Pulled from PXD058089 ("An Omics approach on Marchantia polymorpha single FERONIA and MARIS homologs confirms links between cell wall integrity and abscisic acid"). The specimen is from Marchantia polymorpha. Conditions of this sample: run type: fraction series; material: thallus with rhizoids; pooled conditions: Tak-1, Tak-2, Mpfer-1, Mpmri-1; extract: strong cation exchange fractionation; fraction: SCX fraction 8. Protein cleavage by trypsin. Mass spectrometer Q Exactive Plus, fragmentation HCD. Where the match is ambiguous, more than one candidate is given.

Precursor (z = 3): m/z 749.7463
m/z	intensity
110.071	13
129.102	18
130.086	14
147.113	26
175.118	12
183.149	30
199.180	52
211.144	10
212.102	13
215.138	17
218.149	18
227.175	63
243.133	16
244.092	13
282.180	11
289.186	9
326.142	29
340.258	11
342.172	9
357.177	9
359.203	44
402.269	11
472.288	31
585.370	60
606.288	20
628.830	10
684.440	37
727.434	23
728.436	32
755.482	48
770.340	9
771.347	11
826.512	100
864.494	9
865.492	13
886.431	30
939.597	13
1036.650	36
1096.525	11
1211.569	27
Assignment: LIIDEGGGMPNNPIAAVILPSR, probability 99%
Precursor error: +3.5 ppm; Bonds covered: 12 of 21; Residues the ladder does not order: D4-M9, P10-N12, P20-S21
Peak annotations: 826.51 y8, 227.18 b2, 585.37 y5, 199.18 a2, 755.48 y7, 359.20 y3, 684.44 y6, 1036.65 y10, 472.29 y4, 886.43 b9, 183.15 internal-PI-CO, 1211.57 b12, 212.10 internal-PN, 244.09 internal-EGG, 939.60 y9, 175.12 y1, 340.26 b3, 282.18 internal-PIA, 211.14 internal-PI, 342.17 y3-NH3